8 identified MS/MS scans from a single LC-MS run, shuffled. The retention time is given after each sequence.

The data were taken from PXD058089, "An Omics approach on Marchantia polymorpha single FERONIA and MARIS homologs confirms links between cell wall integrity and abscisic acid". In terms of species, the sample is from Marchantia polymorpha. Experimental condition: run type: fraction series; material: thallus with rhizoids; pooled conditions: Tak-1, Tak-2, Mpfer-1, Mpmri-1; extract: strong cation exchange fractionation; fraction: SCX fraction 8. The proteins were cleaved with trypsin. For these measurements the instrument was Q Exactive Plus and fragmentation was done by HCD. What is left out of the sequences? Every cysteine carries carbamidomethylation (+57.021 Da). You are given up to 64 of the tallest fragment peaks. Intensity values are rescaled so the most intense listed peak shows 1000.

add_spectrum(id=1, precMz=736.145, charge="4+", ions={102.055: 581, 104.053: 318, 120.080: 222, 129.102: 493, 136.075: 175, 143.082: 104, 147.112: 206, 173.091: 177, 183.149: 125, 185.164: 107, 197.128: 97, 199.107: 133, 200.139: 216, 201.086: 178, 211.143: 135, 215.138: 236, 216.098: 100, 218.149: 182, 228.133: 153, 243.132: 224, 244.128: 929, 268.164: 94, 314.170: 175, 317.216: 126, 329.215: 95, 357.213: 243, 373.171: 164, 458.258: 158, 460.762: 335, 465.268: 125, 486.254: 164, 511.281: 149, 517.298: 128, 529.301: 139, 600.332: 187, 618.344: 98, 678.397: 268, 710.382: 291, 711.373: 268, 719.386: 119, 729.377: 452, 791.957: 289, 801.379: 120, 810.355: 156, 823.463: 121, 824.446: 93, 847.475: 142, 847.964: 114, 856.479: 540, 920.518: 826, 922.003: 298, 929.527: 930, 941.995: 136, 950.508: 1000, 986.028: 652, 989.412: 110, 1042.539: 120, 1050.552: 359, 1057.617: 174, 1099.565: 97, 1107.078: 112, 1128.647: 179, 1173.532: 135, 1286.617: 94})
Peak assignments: [(102.055, "immonium E"), (104.053, "immonium M"), (129.102, "y1-H2O"), (143.082, "internal-AA"), (147.112, "y1"), (173.091, "internal-TA"), (183.149, "internal-PL-CO"), (197.128, "internal-IT-H2O"), (200.139, "y2-H2O"), (201.086, "internal-AE"), (211.143, "internal-PL"), (215.138, "internal-IT"), (218.149, "y2"), (228.133, "internal-NL"), (243.132, "internal-EL"), (244.128, "b3"), (314.170, "internal-AEL"), (317.216, "y3"), (329.215, "a4"), (357.213, "b4"), (373.171, "internal-TAAE"), (458.258, "b5"), (465.268, "y9(2+)"), (511.281, "b6-H2O"), (517.298, "y5"), (529.301, "b6"), (600.332, "b7"), (618.344, "y6"), (678.397, "y13(2+)"), (711.373, "b8-H2O"), (719.386, "y7"), (729.377, "b8"), (791.957, "y15(2+)"), (824.446, "b9-H2O"), (847.475, "y16-H2O(2+)"), (847.964, "y16-NH3(2+)"), (856.479, "y16(2+)"), (922.003, "y17(2+)"), (929.527, "y9"), (941.995, "y18-NH3(2+)"), (950.508, "y18(2+)"), (986.028, "y19(2+)"), (1042.539, "b11"), (1050.552, "y20(2+)"), (1057.617, "y10"), (1099.565, "b12"), (1107.078, "y21(2+)"), (1128.647, "y11")]
Assignment: SGVITAAELEAGMENLNLAKPLTTAEVAK, 99%
Eluted at 92.6 min

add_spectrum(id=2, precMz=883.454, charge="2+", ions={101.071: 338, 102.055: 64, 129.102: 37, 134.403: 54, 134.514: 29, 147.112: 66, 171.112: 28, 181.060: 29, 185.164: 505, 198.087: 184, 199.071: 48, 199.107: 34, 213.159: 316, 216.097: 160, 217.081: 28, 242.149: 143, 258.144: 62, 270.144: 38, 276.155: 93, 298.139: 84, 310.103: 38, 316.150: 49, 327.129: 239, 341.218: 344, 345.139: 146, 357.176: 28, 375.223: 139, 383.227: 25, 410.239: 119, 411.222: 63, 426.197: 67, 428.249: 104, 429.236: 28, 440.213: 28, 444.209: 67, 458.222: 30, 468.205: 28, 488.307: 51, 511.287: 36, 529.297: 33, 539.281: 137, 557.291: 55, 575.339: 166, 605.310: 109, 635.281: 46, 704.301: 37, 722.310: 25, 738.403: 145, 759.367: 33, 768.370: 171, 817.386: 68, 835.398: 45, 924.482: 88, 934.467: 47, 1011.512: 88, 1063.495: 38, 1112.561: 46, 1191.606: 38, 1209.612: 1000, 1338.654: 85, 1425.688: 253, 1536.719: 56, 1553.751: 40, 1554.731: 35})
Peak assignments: [(101.071, "immonium Q"), (102.055, "immonium E"), (129.102, "y1-H2O"), (147.112, "y1"), (171.112, "internal-PT-CO"), (185.164, "a2"), (198.087, "internal-QS-H2O"), (199.071, "internal-SE-H2O"), (199.107, "internal-PT"), (213.159, "b2"), (216.097, "internal-QS"), (217.081, "internal-SE"), (242.149, "internal-IQ"), (258.144, "y2-H2O"), (276.155, "y2"), (327.129, "internal-QSE-H2O"), (341.218, "b3"), (345.139, "internal-QSE"), (375.223, "y3"), (410.239, "b4-H2O"), (411.222, "b4-NH3"), (428.249, "b4"), (429.236, "internal-SIVE"), (458.222, "internal-IQSE"), (488.307, "y4"), (529.297, "a5"), (539.281, "b5-H2O"), (557.291, "b5"), (575.339, "y5"), (605.310, "y10(2+)"), (635.281, "internal-PTSWY"), (722.310, "internal-PTSWYS"), (738.403, "y6"), (768.370, "y13-H2O(2+)"), (924.482, "y7"), (1011.512, "y8"), (1112.561, "y9"), (1191.606, "y10-H2O"), (1209.612, "y10"), (1338.654, "y11"), (1425.688, "y12"), (1536.719, "y13-NH3"), (1553.751, "y13")]
Assignment: VIQSEPTSWYSIVEK, 99%
Eluted at 81.7 min

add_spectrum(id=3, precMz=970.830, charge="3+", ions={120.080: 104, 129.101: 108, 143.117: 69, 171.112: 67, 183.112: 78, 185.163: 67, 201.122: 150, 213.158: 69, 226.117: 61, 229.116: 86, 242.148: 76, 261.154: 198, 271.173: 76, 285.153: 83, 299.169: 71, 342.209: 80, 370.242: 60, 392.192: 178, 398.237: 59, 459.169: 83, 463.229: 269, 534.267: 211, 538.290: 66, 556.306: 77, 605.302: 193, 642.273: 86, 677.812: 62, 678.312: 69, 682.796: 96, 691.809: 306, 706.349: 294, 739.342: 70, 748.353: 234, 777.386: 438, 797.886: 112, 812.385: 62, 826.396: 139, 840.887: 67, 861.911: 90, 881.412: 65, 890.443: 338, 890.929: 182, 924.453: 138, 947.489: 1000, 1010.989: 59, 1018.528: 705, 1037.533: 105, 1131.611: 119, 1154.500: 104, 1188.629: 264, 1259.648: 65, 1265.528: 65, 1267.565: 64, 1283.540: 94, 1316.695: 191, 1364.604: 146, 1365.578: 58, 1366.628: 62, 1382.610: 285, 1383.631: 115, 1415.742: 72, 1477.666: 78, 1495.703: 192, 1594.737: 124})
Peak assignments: [(120.080, "immonium F"), (129.101, "y1-H2O"), (143.117, "internal-GI-CO"), (171.112, "internal-GI"), (185.163, "internal-VI-CO"), (201.122, "a2"), (213.158, "internal-VI"), (229.116, "b2"), (242.148, "internal-AGI"), (261.154, "y2"), (285.153, "internal-VGAG"), (299.169, "internal-GAGI"), (392.192, "y3"), (459.169, "b4"), (463.229, "y4"), (534.267, "y5"), (605.302, "y6"), (642.273, "b11(2+)"), (678.312, "internal-PDSLHQ"), (682.796, "b12-H2O(2+)"), (691.809, "b12(2+)"), (706.349, "y7"), (739.342, "b13-H2O(2+)"), (748.353, "b13(2+)"), (777.386, "y8"), (797.886, "b14(2+)"), (826.396, "b15(2+)"), (861.911, "b16(2+)"), (881.412, "b17-H2O(2+)"), (947.489, "y10"), (1010.989, "b20(2+)"), (1018.528, "y11"), (1131.611, "y12"), (1188.629, "y13"), (1265.528, "b11-H2O"), (1283.540, "b11"), (1316.695, "y15"), (1364.604, "b12-H2O"), (1365.578, "b12-NH3"), (1382.610, "b12"), (1415.742, "y16"), (1495.703, "b13")]
Assignment: EVDDPDSLHQFVIVGAGIAGLATAAAMNK, 99%
Eluted at 98.5 min

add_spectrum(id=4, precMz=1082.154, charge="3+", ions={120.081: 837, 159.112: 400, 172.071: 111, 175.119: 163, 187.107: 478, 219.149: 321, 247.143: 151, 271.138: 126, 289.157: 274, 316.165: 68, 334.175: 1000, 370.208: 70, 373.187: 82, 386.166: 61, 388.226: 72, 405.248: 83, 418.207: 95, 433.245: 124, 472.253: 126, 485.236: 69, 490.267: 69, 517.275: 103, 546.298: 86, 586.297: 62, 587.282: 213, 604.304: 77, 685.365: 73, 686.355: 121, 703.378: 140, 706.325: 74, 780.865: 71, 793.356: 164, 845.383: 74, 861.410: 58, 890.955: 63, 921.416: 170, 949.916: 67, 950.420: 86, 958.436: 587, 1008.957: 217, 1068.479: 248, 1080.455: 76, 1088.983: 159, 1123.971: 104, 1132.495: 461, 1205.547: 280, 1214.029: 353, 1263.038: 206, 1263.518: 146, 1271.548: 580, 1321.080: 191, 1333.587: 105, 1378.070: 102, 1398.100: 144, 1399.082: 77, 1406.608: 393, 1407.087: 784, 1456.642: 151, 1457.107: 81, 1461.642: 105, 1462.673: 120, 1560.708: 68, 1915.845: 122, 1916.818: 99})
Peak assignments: [(120.081, "immonium F"), (159.112, "a2"), (172.071, "internal-GN"), (175.119, "y1"), (187.107, "b2"), (219.149, "internal-VF-CO"), (247.143, "internal-VF"), (271.138, "internal-VGN"), (289.157, "y2"), (316.165, "b3-H2O"), (334.175, "b3"), (370.208, "internal-VGNV"), (386.166, "internal-GNVD"), (388.226, "y3"), (405.248, "a4"), (418.207, "internal-FVGN"), (433.245, "b4"), (472.253, "b5-H2O"), (485.236, "internal-EVQQ"), (490.267, "b5"), (546.298, "y5"), (586.297, "b6-H2O"), (587.282, "b6-NH3"), (604.304, "b6"), (685.365, "b7-H2O"), (686.355, "b7-NH3"), (703.378, "b7"), (706.325, "y6"), (780.865, "y13(2+)"), (793.356, "y7"), (845.383, "y14(2+)"), (921.416, "y8"), (949.916, "y16-NH3(2+)"), (950.420, "y16-NH3(2+) 13C"), (958.436, "y16(2+)"), (1008.957, "y17(2+)"), (1068.479, "b10"), (1080.455, "b19-NH3(2+)"), (1088.983, "b19(2+)"), (1123.971, "y19-NH3(2+)"), (1132.495, "y19(2+)"), (1205.547, "y10"), (1214.029, "y20(2+)"), (1263.038, "y21-NH3(2+)"), (1271.548, "y21(2+)"), (1321.080, "y22(2+)"), (1333.587, "y11"), (1378.070, "y23(2+)"), (1398.100, "y24-NH3(2+)"), (1406.608, "y24(2+)"), (1461.642, "y12"), (1560.708, "y13"), (1915.845, "y16")]
Assignment: SVFVGNVDYSCTPEEVQQHFQSCGTVNR, 99%
Eluted at 80.1 min

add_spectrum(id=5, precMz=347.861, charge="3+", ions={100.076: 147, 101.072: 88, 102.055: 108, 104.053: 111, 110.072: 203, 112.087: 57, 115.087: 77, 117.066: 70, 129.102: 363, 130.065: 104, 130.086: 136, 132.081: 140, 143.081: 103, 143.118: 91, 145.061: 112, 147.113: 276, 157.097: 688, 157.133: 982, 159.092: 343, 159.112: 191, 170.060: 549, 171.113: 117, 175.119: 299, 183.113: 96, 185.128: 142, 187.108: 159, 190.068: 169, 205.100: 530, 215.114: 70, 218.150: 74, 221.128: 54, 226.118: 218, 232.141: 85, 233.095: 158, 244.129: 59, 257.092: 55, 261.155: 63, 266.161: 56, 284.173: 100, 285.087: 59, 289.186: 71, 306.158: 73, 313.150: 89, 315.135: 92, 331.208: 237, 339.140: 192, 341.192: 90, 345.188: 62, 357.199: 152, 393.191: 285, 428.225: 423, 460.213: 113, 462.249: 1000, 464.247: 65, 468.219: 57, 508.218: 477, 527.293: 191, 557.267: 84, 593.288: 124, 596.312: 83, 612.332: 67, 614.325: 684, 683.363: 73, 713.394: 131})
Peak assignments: [(110.072, "immonium H"), (129.102, "y1-H2O"), (130.086, "y1-NH3"), (147.113, "y1"), (157.133, "a2"), (185.128, "b2"), (226.118, "internal-GSV-H2O"), (244.129, "internal-GSV"), (266.161, "y2-H2O"), (284.173, "y2"), (341.192, "y3"), (357.199, "y7(2+)"), (428.225, "y4"), (527.293, "y5"), (596.312, "y6-H2O"), (614.325, "y6"), (713.394, "y7")]
Assignment: AIGSVSVSGHK, 99%
Eluted at 22.6 min

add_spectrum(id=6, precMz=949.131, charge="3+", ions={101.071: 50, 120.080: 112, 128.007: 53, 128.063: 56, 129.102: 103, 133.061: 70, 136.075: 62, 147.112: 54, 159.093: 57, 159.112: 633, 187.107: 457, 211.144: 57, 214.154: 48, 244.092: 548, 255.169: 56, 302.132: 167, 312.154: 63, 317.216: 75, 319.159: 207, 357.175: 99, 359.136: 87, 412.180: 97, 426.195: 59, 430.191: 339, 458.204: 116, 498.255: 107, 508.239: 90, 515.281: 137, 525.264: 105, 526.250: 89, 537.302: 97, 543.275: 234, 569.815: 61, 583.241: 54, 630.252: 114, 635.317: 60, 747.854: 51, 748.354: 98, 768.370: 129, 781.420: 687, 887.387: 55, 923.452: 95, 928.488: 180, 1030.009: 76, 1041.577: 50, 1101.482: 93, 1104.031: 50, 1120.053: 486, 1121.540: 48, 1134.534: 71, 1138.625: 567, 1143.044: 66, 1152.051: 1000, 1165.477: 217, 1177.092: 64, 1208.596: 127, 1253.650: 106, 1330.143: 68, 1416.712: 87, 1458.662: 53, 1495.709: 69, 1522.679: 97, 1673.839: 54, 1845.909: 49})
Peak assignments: [(101.071, "immonium Q"), (120.080, "immonium F"), (129.102, "y1-H2O"), (136.075, "immonium Y"), (147.112, "y1"), (159.112, "y3(2+)"), (187.107, "b2"), (211.144, "internal-LP"), (244.092, "internal-DQ"), (302.132, "b3"), (317.216, "y3"), (357.175, "internal-DQL"), (359.136, "internal-PM(+15.99)N"), (412.180, "b4-H2O"), (430.191, "b4"), (458.204, "internal-PM(+15.99)NV"), (515.281, "a5"), (525.264, "b5-H2O"), (526.250, "b5-NH3"), (537.302, "y5"), (543.275, "b5"), (569.815, "y10(2+)"), (630.252, "internal-PM(+15.99)NVGD"), (635.317, "internal-PFGYGL"), (781.420, "y7"), (923.452, "y16(2+)"), (928.488, "y8"), (1030.009, "y18(2+)"), (1041.577, "y9"), (1120.053, "y20-CH4SO(2+)"), (1138.625, "y10"), (1143.044, "y20-H2O(2+)"), (1152.051, "y20(2+)"), (1208.596, "y21(2+)"), (1253.650, "y11"), (1330.143, "y23(2+)"), (1416.712, "y12"), (1673.839, "y14"), (1845.909, "y16")]
Assignment: SVDQLPM(+15.99)NVGDEKYDPLFPFGYGLK, 99%
Eluted at 90.1 min

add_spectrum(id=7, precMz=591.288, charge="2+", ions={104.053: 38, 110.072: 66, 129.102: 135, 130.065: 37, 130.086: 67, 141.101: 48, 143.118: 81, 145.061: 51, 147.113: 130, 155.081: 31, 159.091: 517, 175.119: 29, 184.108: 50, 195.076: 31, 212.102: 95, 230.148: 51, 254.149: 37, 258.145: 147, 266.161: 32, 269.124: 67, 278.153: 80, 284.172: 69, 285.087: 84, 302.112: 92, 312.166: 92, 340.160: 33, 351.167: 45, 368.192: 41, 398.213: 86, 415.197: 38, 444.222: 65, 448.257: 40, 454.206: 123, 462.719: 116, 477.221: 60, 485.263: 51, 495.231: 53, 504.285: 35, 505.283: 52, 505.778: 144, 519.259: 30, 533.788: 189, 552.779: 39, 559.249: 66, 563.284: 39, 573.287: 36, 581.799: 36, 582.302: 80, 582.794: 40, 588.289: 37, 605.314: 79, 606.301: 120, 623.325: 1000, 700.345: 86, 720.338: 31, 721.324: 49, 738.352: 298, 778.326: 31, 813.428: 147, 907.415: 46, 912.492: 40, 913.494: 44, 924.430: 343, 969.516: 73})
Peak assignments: [(110.072, "immonium H"), (129.102, "y1-H2O"), (130.086, "y1-NH3"), (145.061, "b2"), (147.113, "y1"), (159.091, "immonium W"), (230.148, "a3"), (258.145, "b3"), (266.161, "y2-H2O"), (284.172, "y2"), (302.112, "internal-WD"), (312.166, "y5(2+)"), (340.160, "internal-PQN"), (398.213, "y3"), (415.197, "internal-IWD"), (444.222, "b4"), (454.206, "y7-NH3(2+)"), (462.719, "y7(2+)"), (477.221, "internal-PQNH"), (519.259, "y8(2+)"), (559.249, "b5"), (606.301, "y5-NH3"), (623.325, "y5"), (720.338, "y6-H2O"), (721.324, "y6-NH3"), (738.352, "y6"), (924.430, "y7")]
Assignment: SGIWDPQNHK, 99%
Eluted at 36.5 min

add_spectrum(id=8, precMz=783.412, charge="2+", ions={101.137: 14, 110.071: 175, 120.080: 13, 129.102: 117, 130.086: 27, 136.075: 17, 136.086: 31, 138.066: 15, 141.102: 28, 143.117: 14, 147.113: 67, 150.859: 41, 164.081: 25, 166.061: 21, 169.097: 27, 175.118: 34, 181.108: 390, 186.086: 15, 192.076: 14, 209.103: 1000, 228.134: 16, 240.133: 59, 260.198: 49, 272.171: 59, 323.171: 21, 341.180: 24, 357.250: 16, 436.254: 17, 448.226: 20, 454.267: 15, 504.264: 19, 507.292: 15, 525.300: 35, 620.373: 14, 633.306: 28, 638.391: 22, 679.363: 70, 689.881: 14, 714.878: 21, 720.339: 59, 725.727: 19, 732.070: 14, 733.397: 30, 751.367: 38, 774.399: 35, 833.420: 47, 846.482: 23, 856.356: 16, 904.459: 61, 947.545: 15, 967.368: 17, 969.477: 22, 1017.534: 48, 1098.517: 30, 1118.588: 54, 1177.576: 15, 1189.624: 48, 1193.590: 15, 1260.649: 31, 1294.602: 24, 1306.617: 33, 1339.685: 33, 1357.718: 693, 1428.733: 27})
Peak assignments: [(110.071, "immonium H"), (129.102, "y1-H2O"), (130.086, "y1-NH3"), (141.102, "internal-AP-CO"), (147.113, "y1"), (169.097, "internal-AP"), (181.108, "a2"), (209.103, "b2"), (240.133, "internal-APA"), (260.198, "y2"), (341.180, "internal-PAAT"), (448.226, "b5"), (454.267, "internal-PAATL"), (504.264, "y4"), (525.300, "internal-PAATLA"), (633.306, "y5"), (679.363, "y13(2+)"), (714.878, "y14(2+)"), (720.339, "y6"), (733.397, "b8"), (774.399, "prec-H2O(2+)"), (833.420, "y7"), (846.482, "b9"), (904.459, "y8"), (1017.534, "y9"), (1118.588, "y10"), (1177.576, "b12"), (1189.624, "y11"), (1260.649, "y12"), (1306.617, "b13"), (1339.685, "y13-H2O"), (1357.718, "y13"), (1428.733, "y14")]
Assignment: HAPAATLALSEDELK, 99%
Eluted at 62.8 min